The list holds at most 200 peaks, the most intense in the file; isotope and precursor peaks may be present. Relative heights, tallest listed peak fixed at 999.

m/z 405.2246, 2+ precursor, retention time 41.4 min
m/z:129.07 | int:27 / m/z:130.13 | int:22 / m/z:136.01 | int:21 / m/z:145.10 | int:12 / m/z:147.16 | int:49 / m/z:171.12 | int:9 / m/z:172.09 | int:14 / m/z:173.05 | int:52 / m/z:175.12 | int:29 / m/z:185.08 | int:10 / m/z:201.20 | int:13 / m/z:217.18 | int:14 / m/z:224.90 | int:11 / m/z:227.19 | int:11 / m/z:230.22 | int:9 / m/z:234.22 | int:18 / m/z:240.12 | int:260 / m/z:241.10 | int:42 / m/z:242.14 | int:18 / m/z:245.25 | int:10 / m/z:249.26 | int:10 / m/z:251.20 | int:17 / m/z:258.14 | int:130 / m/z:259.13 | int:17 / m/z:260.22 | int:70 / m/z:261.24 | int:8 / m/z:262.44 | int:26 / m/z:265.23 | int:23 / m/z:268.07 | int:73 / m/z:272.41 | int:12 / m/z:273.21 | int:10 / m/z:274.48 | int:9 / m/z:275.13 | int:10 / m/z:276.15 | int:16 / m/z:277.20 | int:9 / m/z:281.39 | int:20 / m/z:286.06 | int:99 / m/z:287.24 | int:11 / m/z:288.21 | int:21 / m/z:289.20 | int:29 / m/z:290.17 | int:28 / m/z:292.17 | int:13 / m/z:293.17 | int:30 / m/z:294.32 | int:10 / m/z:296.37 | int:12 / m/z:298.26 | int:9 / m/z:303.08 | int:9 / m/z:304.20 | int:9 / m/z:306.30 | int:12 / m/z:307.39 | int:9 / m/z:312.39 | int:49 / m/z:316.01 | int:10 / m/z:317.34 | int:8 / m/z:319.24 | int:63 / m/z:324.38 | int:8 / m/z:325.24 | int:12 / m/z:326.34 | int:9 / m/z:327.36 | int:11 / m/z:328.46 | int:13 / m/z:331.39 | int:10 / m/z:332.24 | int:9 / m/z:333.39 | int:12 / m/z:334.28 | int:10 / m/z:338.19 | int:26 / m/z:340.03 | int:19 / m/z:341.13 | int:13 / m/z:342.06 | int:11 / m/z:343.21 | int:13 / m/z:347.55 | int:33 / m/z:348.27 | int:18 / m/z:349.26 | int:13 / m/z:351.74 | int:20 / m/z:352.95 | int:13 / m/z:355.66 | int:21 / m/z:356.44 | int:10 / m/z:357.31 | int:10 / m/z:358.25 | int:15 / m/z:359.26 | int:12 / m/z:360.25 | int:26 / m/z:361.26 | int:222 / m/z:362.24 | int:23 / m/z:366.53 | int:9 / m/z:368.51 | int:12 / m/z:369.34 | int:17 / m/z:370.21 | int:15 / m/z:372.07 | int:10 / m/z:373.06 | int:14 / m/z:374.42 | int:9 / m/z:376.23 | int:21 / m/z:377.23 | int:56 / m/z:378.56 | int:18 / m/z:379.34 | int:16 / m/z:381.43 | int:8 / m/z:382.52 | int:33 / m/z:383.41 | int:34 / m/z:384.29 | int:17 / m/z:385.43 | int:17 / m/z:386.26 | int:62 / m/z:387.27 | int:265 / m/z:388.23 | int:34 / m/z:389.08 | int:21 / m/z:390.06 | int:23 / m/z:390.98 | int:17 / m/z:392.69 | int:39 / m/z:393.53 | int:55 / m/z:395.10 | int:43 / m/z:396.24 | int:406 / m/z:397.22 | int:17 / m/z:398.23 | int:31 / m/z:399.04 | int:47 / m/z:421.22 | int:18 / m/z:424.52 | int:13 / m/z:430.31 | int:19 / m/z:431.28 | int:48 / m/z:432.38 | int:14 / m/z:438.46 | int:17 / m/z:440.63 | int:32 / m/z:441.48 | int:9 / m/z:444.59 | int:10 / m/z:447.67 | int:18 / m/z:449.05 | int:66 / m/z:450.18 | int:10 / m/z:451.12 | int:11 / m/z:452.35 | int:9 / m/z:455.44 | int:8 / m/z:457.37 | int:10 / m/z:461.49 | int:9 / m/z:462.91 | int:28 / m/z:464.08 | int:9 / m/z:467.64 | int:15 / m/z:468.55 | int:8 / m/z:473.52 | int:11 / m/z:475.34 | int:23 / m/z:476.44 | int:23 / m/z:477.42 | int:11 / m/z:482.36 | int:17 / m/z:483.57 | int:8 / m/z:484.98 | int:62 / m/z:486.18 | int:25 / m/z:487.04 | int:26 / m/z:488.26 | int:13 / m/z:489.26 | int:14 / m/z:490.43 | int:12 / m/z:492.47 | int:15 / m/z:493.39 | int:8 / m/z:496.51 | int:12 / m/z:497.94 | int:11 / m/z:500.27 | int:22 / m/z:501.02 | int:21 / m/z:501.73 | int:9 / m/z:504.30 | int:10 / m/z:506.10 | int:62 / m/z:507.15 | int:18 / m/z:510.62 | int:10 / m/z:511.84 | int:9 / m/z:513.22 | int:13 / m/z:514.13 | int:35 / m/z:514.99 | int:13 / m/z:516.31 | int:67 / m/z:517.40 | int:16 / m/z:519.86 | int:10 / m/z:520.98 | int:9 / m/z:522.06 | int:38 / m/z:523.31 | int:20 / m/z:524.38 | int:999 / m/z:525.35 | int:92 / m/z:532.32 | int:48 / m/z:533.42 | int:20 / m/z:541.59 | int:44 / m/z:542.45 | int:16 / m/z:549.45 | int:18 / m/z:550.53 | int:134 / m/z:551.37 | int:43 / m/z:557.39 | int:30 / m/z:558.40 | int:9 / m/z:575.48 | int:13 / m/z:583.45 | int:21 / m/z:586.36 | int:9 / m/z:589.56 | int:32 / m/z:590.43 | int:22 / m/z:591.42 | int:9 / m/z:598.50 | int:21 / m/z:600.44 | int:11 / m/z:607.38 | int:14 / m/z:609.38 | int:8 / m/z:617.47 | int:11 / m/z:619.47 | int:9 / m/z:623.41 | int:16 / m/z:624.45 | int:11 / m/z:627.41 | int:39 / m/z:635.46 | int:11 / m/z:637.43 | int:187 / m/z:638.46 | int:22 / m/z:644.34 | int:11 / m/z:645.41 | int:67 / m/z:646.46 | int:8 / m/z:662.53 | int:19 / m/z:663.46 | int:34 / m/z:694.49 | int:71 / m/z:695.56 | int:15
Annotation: 147.16 is y1 +K; 260.22 is y2 +L; 361.26 is y3 +T; 524.38 is y4 +Y; 637.43 is y5 +I; 694.49 is y6 +G; 173.05 is b2 +N[+0.9840]G; 286.06 is b3 +I; 663.46 is b6 +YTL; 258.14 is a3; 396.24 is parent-H2O(2+); 136.01 is imm Y; 362.24 is y3 M+1; 525.35 is y4 M+1; 638.46 is y5 M+1; 695.56 is y6 M+1
ID: N[+0.9840]GIYTLK
How sure: weak
Close rivals: N[+0.9840]GIYTIK - weak
Precursor neutral mass: 808.435 Da

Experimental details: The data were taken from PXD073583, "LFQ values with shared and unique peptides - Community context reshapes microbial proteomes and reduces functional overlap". Peptides were produced with trypsin as the protease. Frag. method: CID. MS2 resolution: low (0.5 m/z tolerance).